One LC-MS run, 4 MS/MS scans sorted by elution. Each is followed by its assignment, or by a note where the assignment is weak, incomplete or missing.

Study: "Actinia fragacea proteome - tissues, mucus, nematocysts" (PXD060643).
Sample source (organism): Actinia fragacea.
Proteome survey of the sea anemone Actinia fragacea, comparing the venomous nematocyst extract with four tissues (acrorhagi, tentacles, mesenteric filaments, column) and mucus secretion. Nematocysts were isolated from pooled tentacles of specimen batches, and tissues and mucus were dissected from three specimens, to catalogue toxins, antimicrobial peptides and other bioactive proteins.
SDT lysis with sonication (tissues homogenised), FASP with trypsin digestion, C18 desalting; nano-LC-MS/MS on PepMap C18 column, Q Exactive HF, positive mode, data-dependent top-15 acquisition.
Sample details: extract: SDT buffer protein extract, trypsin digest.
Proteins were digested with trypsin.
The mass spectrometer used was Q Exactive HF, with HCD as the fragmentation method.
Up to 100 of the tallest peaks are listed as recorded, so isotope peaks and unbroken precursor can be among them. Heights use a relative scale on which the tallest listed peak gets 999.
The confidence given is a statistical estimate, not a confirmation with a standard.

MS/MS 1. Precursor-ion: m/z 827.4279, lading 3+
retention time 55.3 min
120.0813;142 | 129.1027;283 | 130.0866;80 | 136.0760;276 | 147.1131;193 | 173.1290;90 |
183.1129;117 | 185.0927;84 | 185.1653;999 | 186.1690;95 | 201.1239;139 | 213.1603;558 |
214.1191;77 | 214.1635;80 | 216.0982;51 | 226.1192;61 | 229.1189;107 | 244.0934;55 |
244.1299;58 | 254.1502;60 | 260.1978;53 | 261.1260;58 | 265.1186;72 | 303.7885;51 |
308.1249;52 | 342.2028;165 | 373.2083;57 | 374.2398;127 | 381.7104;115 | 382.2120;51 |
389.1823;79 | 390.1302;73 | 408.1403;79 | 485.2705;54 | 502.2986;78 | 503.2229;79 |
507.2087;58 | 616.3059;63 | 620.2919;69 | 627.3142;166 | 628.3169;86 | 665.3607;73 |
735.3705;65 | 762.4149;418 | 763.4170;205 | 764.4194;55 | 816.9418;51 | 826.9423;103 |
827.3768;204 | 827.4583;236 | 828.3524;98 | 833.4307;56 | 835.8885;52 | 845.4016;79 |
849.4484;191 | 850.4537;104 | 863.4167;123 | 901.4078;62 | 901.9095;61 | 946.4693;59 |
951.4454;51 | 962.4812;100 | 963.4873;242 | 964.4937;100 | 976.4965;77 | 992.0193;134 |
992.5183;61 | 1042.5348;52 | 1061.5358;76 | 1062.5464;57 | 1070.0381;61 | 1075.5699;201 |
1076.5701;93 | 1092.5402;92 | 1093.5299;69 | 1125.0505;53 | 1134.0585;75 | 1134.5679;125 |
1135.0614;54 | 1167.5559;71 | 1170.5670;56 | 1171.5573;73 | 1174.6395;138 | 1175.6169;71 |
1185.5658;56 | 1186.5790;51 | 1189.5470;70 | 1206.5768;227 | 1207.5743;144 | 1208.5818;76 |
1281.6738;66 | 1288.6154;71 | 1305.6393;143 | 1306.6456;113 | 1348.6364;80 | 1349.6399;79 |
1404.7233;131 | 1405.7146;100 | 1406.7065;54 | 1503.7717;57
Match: LVEYDIDKVVVNENSPYQNIK isolated at M+1 [probable, 90%]
Elemental formula: C111H175N27O37
Protein match: Spermine synthase-like (LOC116303166, A0A6P8INA0)
Peak annotations:
129.10 → y1-H2O
130.09 → y1-NH3
136.08 → Imm-Y
147.11 → y1
185.09 → int(SP)
185.17 → a2
186.17 → a2 isotope
201.12 → int(VE-CO)
213.16 → b2
214.12 → int(VN)
214.16 → b2 isotope
216.10 → int(NE-CO)
229.12 → int(VE)
244.09 → int(NE)
244.13 → int(DK)
260.20 → y2
261.13 → int(PY)
342.20 → b3
374.24 → y3
381.71 → y6++
382.21 → y6++ isotope
389.18 → int(PYQ)
390.13 → int(EYD-H2O)
408.14 → int(EYD)
485.27 → y4-NH3
502.30 → y4
503.22 → int(PYQN)
507.21 → int(VEYD)
616.31 → int(PYQNI)
620.29 → b5
665.36 → y5
762.41 → y6
763.42 → y6 isotope
764.42 → y6 2nd isotope
849.45 → y7
850.45 → y7 isotope
946.47 → y8-NH3
963.49 → y8
964.49 → y8 isotope
976.50 → b8
1075.57 → b9
1076.57 → b9 isotope
1092.54 → y9
1125.05 → y19-H2O++
1134.06 → y19++
1134.57 → y19++ isotope
1135.06 → y19++ 2nd isotope
1174.64 → b10
1189.55 → y10-NH3
1206.58 → y10
1207.57 → y10 isotope
1208.58 → y10 2nd isotope
1288.62 → y11-NH3
1305.64 → y11
1306.65 → y11 isotope
1404.72 → y12
1405.71 → y12 isotope
1406.71 → y12 2nd isotope
1503.77 → y13

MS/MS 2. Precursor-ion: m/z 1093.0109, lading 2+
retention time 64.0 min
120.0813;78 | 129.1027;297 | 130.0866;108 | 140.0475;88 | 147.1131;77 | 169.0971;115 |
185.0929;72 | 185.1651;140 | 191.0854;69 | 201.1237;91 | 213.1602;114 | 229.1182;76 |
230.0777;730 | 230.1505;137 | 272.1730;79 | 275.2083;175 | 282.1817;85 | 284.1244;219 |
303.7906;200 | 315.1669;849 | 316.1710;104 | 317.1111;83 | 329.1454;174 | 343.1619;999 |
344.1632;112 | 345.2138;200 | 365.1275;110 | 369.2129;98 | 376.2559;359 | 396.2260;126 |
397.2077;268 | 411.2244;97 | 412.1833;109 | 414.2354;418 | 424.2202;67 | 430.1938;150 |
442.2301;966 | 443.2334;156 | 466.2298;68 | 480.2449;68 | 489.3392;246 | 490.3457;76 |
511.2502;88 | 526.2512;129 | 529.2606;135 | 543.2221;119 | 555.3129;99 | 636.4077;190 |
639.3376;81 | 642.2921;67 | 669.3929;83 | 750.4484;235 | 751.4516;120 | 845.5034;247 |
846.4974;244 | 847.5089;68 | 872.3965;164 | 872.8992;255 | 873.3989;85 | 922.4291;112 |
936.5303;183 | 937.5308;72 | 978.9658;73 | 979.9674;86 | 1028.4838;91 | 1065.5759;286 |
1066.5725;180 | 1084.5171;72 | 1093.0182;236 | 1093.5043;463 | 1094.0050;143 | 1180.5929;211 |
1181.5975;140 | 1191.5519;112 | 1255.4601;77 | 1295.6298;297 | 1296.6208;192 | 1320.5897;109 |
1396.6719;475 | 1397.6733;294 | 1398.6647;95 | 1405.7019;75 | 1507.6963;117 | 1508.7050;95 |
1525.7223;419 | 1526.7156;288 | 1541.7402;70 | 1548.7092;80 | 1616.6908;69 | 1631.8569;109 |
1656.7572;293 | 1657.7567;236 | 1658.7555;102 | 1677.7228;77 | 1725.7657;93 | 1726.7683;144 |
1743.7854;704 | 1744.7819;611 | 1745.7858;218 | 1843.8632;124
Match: GGDLVSMETDGEWTFLK[+57.0215]DK [favoured, 70%]
Peak annotations:
120.08 → Imm-F
129.10 → y1-H2O
130.09 → y1-NH3
147.11 → y1
230.08 → b3
315.17 → a4
316.17 → a4 isotope
343.16 → b4
344.16 → b4 isotope
414.24 → a5
424.22 → b5-H2O
442.23 → b5
443.23 → b5 isotope
511.25 → b6-H2O
529.26 → b6
642.29 → b7-H2O
872.40 → y14++
872.90 → y14++ isotope
873.40 → y14++ 2nd isotope
1180.59 → y9
1181.60 → y9 isotope
1295.63 → y10
1396.67 → y11
1397.67 → y11 isotope
1398.66 → y11 2nd isotope
1507.70 → y12-H2O
1508.71 → y12-H2O isotope
1525.72 → y12
1526.72 → y12 isotope
1656.76 → y13
1657.76 → y13 isotope
1658.76 → y13 2nd isotope
1725.77 → y14-H2O
1726.77 → y14-NH3
1743.79 → y14
1744.78 → y14 isotope
1745.79 → y14 2nd isotope

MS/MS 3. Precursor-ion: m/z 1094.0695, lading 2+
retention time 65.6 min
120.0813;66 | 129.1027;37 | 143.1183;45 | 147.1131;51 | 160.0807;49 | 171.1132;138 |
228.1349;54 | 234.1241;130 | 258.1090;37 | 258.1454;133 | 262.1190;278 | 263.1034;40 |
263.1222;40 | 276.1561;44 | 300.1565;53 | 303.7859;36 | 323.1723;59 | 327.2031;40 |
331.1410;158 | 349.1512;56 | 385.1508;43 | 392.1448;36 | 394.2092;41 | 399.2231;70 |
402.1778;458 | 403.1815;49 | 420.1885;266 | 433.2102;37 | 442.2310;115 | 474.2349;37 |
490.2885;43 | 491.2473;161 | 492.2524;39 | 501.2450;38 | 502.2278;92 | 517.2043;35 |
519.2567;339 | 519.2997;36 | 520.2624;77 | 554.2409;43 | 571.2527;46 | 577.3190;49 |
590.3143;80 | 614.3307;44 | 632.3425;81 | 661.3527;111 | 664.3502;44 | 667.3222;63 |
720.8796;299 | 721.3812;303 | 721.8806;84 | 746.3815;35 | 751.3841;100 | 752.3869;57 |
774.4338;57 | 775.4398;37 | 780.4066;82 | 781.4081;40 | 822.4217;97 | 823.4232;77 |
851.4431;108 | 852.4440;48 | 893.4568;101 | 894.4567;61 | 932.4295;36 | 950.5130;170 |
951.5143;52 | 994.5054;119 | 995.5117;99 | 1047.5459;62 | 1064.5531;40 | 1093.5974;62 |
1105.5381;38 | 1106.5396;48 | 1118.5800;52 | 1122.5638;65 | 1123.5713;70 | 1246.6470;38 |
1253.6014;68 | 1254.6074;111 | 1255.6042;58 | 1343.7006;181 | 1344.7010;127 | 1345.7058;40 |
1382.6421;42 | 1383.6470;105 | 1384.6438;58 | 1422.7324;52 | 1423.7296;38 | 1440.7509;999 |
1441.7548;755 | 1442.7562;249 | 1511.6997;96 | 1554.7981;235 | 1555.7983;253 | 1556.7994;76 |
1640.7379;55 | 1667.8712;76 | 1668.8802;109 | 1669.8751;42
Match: NFSAVINPPQAC[+57.0215]ILAVGGTEK isolated at M+1 [secure, 99%]
Elemental formula: C96H156N26O30S
Protein match: Acetyltransferase component of pyruvate dehydrogenase complex (LOC116297632, A0A6P8I1U6)
Peak annotations:
120.08 → Imm-F
129.10 → y1-H2O
143.12 → int(AV-CO)
147.11 → y1
171.11 → int(AV)
228.13 → int(IN)
234.12 → a2
258.15 → y2-H2O
262.12 → b2
263.12 → b2 isotope
276.16 → y2
323.17 → int(PPQ)
327.20 → int(VIN)
331.14 → b3-H2O
349.15 → b3
394.21 → int(PPQA)
402.18 → b4-H2O
403.18 → b4-H2O isotope
420.19 → b4
491.25 → y5
492.25 → y5 isotope
501.25 → b5-H2O
502.23 → b5-NH3
519.26 → b5
520.26 → b5 isotope
554.24 → int(PPQAC[+57.0215])
590.31 → y6
614.33 → b6-H2O
632.34 → b6
661.35 → y7
667.32 → int(PPQAC[+57.0215]I)
720.88 → y14++
721.38 → y14++ isotope
721.88 → y14++ 2nd isotope
746.38 → b7
774.43 → y8
775.44 → y8 isotope
1047.55 → y10
1118.58 → y11
1122.56 → b11-NH3
1123.57 → b11-NH3 isotope
1246.65 → y12
1343.70 → y13
1344.70 → y13 isotope
1345.71 → y13 2nd isotope
1422.73 → y14-H2O
1423.73 → y14-H2O isotope
1440.75 → y14
1441.75 → y14 isotope
1442.76 → y14 2nd isotope
1554.80 → y15
1555.80 → y15 isotope
1556.80 → y15 2nd isotope
1667.87 → y16
1668.88 → y16 isotope
1669.88 → y16 2nd isotope

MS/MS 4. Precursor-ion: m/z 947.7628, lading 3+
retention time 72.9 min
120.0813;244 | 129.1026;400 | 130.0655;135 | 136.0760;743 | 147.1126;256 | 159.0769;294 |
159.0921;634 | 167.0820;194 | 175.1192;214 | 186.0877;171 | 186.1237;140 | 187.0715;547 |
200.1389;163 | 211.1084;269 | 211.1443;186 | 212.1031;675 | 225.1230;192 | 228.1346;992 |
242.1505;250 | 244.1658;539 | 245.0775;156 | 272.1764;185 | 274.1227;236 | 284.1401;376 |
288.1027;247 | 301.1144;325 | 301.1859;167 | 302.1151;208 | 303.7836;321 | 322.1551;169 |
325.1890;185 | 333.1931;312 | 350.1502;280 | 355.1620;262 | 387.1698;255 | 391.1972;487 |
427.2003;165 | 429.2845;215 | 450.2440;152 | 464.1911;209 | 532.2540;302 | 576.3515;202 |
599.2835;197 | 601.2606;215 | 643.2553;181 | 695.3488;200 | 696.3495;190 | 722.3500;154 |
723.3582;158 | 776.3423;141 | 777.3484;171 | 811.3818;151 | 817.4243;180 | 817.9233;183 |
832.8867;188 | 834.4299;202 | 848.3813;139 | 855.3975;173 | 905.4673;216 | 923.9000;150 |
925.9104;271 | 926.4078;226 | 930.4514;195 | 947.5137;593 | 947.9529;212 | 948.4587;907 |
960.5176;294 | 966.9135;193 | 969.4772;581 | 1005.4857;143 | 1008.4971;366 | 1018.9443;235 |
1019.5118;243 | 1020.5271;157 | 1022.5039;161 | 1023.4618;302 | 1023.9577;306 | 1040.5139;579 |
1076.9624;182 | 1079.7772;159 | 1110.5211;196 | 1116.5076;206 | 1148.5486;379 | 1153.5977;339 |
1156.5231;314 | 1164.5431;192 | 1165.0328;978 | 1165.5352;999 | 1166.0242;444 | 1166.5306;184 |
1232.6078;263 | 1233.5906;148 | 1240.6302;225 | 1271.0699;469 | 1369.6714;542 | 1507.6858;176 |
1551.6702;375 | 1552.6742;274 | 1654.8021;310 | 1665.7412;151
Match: LNYWLDWGEIC[+57.0215]NEENAEEFK[+57.0215]PK [favoured, 75%]
Peak annotations:
120.08 → Imm-F
129.10 → y1-H2O
136.08 → Imm-Y
147.11 → y1
159.09 → Imm-W
200.14 → a2
211.11 → b2-NH3
228.13 → b2
244.17 → y2
391.20 → b3
429.28 → y3
464.19 → int(NYW)
576.35 → y4
776.34 → y12++
817.42 → y6-NH3
832.89 → y13++
834.43 → y6
905.47 → y7
925.91 → y15++
926.41 → y15++ isotope
1018.94 → y16++
1019.51 → y8
1148.55 → y9
1551.67 → y12
1552.67 → y12 isotope